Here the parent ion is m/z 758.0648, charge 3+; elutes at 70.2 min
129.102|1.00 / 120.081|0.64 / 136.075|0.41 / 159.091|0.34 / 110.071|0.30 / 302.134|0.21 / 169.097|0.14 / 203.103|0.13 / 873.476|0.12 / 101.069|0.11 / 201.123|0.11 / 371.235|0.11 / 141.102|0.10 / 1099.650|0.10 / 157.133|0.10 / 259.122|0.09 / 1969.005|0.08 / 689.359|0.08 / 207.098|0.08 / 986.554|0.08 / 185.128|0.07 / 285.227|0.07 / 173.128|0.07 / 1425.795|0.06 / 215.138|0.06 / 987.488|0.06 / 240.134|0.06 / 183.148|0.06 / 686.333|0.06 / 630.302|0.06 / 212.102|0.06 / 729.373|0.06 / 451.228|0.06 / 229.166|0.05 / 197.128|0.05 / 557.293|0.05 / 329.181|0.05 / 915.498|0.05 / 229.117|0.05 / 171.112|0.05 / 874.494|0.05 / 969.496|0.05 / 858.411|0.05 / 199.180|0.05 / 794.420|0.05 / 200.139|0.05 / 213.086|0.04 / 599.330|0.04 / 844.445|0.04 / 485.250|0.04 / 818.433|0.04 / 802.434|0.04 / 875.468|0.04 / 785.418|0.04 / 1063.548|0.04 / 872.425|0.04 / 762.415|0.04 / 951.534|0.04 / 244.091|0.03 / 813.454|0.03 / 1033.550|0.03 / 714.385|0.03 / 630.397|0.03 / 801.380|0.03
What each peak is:
Q immonium	101.07
F immonium	120.08
a2	157.13
W immonium	159.09
b2	185.13
internal-APA	240.13
y3	302.13
internal-KEA	329.18
y6	630.30
b6	630.40
y7	729.37
y8	858.41
b8	873.48
b9	986.55
b10	1099.65
Suggested sequence: ALGKFLQDILWEEVKEAPAD [90%]
PTMs: none
Chemical formula: C105H162N24O32
Matched intensity: 32%
Protein match: Appetite-regulating hormone (Ghrl, Q9EQX0)
Residues: 97-116
Precursor neutral mass: 2271.173 Da

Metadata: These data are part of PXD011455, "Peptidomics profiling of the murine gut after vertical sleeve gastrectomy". Organism of origin: Mus musculus. Experimental condition: extract: 80% acetonitrile supernatant, HLB solid phase extraction, reduced and alkylated peptides. Enzyme: none (no digestion step). Mass spectrometer: Q Exactive.